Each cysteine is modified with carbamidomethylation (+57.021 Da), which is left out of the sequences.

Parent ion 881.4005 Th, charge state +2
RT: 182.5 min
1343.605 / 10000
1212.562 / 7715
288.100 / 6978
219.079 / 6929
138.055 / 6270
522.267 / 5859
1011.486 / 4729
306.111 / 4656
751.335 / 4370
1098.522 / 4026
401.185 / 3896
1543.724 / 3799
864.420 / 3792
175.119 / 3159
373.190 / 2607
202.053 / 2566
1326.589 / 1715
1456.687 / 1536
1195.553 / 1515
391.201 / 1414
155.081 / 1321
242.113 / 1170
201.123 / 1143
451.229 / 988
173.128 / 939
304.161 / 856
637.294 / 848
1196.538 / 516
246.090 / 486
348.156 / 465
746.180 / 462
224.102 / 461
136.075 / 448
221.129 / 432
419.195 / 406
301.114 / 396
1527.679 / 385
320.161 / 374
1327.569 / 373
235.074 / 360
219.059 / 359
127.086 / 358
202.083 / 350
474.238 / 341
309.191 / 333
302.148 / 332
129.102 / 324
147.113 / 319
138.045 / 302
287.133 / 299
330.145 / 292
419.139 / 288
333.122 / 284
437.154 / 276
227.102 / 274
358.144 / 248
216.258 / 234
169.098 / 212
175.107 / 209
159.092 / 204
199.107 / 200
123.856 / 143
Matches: {"SMSIMNSFINDAFER": "75%"}
Interpreted peaks:
1343.605 / 10000 y11
1212.562 / 7715 y10
288.100 / 6978 b3-H2O
219.079 / 6929 b2
138.055 / 6270 ?
522.267 / 5859 y4
1011.486 / 4729 y8
306.111 / 4656 b3
751.335 / 4370 y6
1098.522 / 4026 y9
401.185 / 3896 b4-H2O
1543.724 / 3799 y13
864.420 / 3792 y7
175.119 / 3159 y1
373.190 / 2607 ?
202.053 / 2566 ?
1326.589 / 1715 y11-NH3
1456.687 / 1536 y12
1195.553 / 1515 ?
391.201 / 1414 a4
155.081 / 1321 ?
242.113 / 1170 ?
201.123 / 1143 int. SI
451.229 / 988 y3
173.128 / 939 int. SI-CO
304.161 / 856 y2
637.294 / 848 y5
1196.538 / 516 ?
246.090 / 486 int. MN
348.156 / 465 int. AFE
746.180 / 462 ?
224.102 / 461 ?
136.075 / 448 ?
221.129 / 432 ?
419.195 / 406 b4
301.114 / 396 int. NDA
1527.679 / 385 ?
320.161 / 374 ?
1327.569 / 373 ?
235.074 / 360 ?
219.059 / 359 ?
127.086 / 358 ?
202.083 / 350 int. NS
474.238 / 341 ?
309.191 / 333 ?
302.148 / 332 ?
129.102 / 324 ?
147.113 / 319 ?
138.045 / 302 ?
287.133 / 299 y2-NH3
330.145 / 292 int. AFE-H2O
419.139 / 288 ?
333.122 / 284 int. MNS
437.154 / 276 ?
227.102 / 274 ?
358.144 / 248 ?
216.258 / 234 ?
169.098 / 212 ?
175.107 / 209 ?
159.092 / 204 ?
199.107 / 200 ?
123.856 / 143 ?

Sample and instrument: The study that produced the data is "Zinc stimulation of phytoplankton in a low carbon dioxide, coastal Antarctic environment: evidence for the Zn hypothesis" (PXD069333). Conditions of this sample: organism: marine phytoplankton community (marine metagenome); material: seawater particulate biomass on GFF filter; setting: coastal Antarctic surface ocean, shipboard incubation; treatment: iron. Peptides were produced with trypsin as the protease. The instrument used was Orbitrap Fusion.